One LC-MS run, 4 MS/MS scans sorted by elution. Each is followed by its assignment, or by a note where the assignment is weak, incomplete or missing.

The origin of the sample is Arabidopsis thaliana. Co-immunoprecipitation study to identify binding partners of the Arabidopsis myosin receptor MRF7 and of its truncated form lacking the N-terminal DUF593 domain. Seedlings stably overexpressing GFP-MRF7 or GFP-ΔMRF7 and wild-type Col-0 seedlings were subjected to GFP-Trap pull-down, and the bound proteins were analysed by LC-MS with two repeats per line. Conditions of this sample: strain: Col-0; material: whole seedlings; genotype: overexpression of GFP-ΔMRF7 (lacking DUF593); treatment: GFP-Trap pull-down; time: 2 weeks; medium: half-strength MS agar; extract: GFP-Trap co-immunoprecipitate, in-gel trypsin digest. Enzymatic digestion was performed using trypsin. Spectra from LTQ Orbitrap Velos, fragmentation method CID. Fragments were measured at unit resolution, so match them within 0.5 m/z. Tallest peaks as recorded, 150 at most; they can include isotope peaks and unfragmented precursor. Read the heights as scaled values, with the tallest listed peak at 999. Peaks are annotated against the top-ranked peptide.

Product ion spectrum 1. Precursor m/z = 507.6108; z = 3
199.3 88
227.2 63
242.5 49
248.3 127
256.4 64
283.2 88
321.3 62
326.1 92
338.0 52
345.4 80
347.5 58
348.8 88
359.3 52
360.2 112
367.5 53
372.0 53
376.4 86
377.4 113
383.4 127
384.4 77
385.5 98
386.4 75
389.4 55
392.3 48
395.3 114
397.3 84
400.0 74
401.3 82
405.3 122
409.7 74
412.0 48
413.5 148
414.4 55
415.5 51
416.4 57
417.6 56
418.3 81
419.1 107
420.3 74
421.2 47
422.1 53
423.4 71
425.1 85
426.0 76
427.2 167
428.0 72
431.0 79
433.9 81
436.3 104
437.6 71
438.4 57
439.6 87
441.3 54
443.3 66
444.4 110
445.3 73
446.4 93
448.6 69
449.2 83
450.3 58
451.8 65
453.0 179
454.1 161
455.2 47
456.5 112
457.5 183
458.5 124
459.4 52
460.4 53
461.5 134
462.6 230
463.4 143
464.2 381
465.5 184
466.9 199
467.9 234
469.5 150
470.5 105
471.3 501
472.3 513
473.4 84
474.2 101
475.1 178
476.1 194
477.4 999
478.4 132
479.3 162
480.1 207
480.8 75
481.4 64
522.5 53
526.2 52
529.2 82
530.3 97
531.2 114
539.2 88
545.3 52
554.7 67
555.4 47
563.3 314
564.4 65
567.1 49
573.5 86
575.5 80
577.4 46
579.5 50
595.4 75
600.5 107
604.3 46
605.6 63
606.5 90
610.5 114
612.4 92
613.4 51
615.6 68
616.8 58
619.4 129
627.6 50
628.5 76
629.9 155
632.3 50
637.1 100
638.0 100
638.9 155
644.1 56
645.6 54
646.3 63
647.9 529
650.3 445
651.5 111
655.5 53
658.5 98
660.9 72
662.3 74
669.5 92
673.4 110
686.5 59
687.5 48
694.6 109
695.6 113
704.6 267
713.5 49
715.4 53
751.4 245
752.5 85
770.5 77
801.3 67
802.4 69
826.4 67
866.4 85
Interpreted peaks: 248.3 [y2], 464.2 [y4], 563.3 [y5], 650.3 [y6], 751.4 [y7], 376.4 [y7++], 647.9 [y11++], 704.6 [y12++], 227.2 [b2], 669.5 [b5], 770.5 [b6], 436.3 [b7++], 564.4 [y5 isotope], 651.5 [y6 isotope], 752.5 [y7 isotope]
Sequences that fit:
* ILKQE[Carbamidomethyl]TTSVSETK | 65%
* ILK[Carbamidomethyl]QETTSVSETK | 5%

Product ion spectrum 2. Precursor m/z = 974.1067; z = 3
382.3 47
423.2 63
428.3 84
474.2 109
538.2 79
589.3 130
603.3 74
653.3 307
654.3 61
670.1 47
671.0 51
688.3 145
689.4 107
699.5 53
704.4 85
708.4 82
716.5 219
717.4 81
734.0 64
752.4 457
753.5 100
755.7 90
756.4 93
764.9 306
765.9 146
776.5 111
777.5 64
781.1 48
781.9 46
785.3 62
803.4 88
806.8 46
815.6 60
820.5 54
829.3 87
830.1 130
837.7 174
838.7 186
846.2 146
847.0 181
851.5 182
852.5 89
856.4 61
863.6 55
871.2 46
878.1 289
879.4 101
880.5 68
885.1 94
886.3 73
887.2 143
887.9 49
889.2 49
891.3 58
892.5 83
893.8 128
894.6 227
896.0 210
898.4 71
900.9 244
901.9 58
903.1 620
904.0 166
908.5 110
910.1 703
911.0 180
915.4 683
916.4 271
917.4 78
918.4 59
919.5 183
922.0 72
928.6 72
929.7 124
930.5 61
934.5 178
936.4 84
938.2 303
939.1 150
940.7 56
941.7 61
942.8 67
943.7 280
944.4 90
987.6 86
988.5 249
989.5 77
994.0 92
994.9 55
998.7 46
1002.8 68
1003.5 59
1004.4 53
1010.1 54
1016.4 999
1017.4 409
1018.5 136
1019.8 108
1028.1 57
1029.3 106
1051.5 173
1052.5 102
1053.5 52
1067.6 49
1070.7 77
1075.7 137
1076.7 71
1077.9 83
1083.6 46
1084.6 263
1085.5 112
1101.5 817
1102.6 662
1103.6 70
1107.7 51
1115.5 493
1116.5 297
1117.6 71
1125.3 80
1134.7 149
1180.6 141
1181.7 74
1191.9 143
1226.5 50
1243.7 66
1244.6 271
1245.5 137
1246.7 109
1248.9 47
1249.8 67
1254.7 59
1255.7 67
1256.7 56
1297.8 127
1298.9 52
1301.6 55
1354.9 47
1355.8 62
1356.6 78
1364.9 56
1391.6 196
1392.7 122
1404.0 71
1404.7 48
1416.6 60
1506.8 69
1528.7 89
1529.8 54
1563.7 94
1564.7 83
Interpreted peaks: 423.2 [y3], 538.2 [y4], 653.3 [y5], 752.4 [y6], 915.4 [y7], 1016.4 [y8], 1115.5 [y9], 1244.6 [y10], 1391.6 [y11], 1506.8 [y12], 1563.7 [y13], 910.1 [y16++], 1297.8 [y23++], 716.5 [b6], 987.6 [b9], 1101.5 [b10], 1255.7 [b12], 1356.6 [b13], 1528.7 [b15], 764.9 [b15++], 838.7 [b16++], 903.1 [b17++], 1084.6 [b20++], 1191.9 [b22++], 1226.5 [y10-H2O], 1083.6 [b10-H2O], 994.0 [b19-H2O++], 1075.7 [b20-H2O++], 1180.6 [b11-H2O or y21++], 654.3 [y5 isotope], 717.4 [b6 isotope], 753.5 [y6 isotope], 916.4 [y7 isotope], 1017.4 [y8 isotope], 1116.5 [y9 isotope], 1245.5 [y10 isotope], 1256.7 [b12 isotope], 1392.7 [y11 isotope], 1529.8 [b15 isotope], 1564.7 [y13 isotope]
Sequences that fit:
* LPDSFRPSSNPGTGDFEVTYVDDTM[Oxidation]R picked at isotope +1 | 90%

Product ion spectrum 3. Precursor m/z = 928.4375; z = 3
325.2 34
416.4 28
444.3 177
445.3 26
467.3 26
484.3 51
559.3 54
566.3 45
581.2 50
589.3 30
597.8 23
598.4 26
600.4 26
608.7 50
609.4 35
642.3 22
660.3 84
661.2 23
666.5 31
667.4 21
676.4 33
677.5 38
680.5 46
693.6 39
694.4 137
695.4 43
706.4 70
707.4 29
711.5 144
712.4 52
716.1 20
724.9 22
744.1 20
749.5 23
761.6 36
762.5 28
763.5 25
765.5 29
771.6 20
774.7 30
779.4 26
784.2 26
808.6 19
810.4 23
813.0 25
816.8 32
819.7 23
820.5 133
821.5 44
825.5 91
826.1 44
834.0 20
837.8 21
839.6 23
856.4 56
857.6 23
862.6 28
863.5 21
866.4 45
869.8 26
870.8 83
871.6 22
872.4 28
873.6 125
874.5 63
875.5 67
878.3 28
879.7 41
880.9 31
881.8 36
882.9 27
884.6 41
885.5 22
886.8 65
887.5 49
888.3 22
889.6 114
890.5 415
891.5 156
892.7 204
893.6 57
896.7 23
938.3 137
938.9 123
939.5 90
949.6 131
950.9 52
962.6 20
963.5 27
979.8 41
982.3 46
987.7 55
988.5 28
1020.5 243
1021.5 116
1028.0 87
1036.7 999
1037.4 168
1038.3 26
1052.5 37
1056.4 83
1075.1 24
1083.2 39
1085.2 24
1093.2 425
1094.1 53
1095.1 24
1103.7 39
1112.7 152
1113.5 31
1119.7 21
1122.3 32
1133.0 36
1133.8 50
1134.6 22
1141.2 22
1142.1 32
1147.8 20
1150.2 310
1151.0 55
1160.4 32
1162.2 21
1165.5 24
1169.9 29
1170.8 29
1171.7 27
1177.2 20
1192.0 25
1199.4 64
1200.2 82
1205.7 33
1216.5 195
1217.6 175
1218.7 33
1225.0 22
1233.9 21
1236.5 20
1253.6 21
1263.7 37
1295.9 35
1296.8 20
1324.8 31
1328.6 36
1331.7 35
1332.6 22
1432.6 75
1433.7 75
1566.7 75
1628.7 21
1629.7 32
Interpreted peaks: 444.3 [y4], 559.3 [y5], 706.4 [y6], 820.5 [y7], 949.6 [y8], 1020.5 [y9], 1119.7 [y10], 1216.5 [y11], 1331.7 [y12], 1432.6 [y13], 825.5 [y15++], 938.3 [y17++], 1036.7 [y19++], 1093.2 [y20++], 1150.2 [y21++], 1200.2 [y22++], 484.3 [b5], 694.4 [b7-H2O], 873.6 [b17-H2O++], 445.3 [y4 isotope], 707.4 [y6 isotope], 821.5 [y7 isotope], 1021.5 [y9 isotope], 1217.6 [y11 isotope], 1332.6 [y12 isotope], 1433.7 [y13 isotope]
Sequences that fit:
* GAQQVN[Deamidated]LPVPEGC[Carbamidomethyl]TDPVAENFDPTAR | 45%
* GAQQVNLPVPEGC[Carbamidomethyl]TDPVAENFDPTAR picked at isotope +1 | 40%
* GAQ[Deamidated]QVNLPVPEGC[Carbamidomethyl]TDPVAENFDPTAR | 5%

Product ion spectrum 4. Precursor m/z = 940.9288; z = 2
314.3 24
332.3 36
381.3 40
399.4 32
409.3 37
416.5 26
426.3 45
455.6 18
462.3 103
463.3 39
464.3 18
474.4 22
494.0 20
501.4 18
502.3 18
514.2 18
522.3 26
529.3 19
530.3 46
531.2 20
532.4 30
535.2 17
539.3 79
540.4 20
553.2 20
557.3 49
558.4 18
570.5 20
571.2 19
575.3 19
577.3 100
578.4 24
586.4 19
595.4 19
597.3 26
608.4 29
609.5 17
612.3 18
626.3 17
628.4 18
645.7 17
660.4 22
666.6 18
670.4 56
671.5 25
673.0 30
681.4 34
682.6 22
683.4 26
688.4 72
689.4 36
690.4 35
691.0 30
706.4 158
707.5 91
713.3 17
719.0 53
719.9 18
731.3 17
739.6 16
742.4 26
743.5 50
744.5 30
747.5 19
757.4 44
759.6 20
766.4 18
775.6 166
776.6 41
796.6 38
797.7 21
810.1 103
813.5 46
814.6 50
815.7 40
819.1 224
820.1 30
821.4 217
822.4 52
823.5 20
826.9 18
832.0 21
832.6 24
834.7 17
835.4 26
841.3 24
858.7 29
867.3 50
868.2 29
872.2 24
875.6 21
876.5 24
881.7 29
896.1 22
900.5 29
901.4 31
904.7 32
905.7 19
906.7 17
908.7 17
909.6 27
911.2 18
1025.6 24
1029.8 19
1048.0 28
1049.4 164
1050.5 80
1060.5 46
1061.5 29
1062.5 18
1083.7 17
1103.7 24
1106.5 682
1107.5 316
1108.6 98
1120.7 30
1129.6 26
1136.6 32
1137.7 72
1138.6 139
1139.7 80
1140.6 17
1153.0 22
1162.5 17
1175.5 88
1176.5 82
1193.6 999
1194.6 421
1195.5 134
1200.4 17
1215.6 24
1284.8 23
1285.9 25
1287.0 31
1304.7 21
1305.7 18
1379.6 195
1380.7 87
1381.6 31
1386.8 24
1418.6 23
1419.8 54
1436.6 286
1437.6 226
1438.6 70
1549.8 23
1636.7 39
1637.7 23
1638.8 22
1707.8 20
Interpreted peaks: 462.3 [y3], 577.3 [y4], 706.4 [y5], 821.4 [y6], 1049.4 [y8], 1106.5 [y9], 1193.6 [y10], 597.3 [y10++], 1379.6 [y11], 1436.6 [y12], 1549.8 [y13], 775.6 [y13++], 1636.7 [y14], 819.1 [y14++], 332.3 [b3], 688.4 [b6], 1060.5 [b10], 1304.7 [b12], 1418.6 [y12-H2O], 810.1 [y14-H2O++], 314.3 [b3-H2O], 670.4 [b6-H2O], 757.4 [b7-H2O], 474.4 [a5], 660.4 [a6], 1175.5 [b11 or y10-H2O], 463.3 [y3 isotope], 578.4 [y4 isotope], 671.5 [b6-H2O isotope], 689.4 [b6 isotope], 707.5 [y5 isotope], 822.4 [y6 isotope], 1050.5 [y8 isotope], 1061.5 [b10 isotope], 1107.5 [y9 isotope], 1194.6 [y10 isotope], 1305.7 [b12 isotope], 1380.7 [y11 isotope], 1437.6 [y12 isotope], 1637.7 [y14 isotope]
Sequences that fit:
* LMSLGWSGLDDEDC[Propionamide]IR | 70%